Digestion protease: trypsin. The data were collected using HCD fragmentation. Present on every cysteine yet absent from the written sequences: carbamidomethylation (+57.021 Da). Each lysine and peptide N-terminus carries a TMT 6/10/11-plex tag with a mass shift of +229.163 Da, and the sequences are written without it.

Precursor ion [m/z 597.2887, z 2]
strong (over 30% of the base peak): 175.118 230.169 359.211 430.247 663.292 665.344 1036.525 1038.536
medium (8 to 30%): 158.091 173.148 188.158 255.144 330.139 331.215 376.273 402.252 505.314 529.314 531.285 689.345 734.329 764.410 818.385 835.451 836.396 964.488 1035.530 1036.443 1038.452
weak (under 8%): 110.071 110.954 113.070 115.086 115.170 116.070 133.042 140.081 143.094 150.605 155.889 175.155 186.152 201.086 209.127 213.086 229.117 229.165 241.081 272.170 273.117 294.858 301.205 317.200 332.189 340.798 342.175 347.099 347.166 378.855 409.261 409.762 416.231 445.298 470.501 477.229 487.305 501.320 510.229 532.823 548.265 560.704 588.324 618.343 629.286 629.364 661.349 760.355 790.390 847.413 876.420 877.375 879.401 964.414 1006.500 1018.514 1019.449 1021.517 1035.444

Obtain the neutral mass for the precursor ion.
Taking the proton mass 1.00728 off the m/z and then multiplying by 2 gives 1192.563 Da.

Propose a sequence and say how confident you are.
SCADALGDR
Estimated probability: 99%

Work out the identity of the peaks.
133.04 Imm-C(cam); 158.09 y1-NH3; 175.12 y1; 230.17 cleaved tag; 273.12 y2-NH3; 317.20 b1; 330.14 y3-NH3; 347.17 y3; 477.23 b2; 531.29 y5; 548.27 b3; 629.29 y6-NH3; 663.29 b4; 734.33 b5; 847.41 b6; 877.38 y8
Likely co-fragmented peptide: EAMAGEK, 2+, precursor 597.33. Ions: 376.27 y1; 430.25 b2; 505.31 y2; 689.35 b5; 764.41 y5; 818.39 b6; 835.45 y6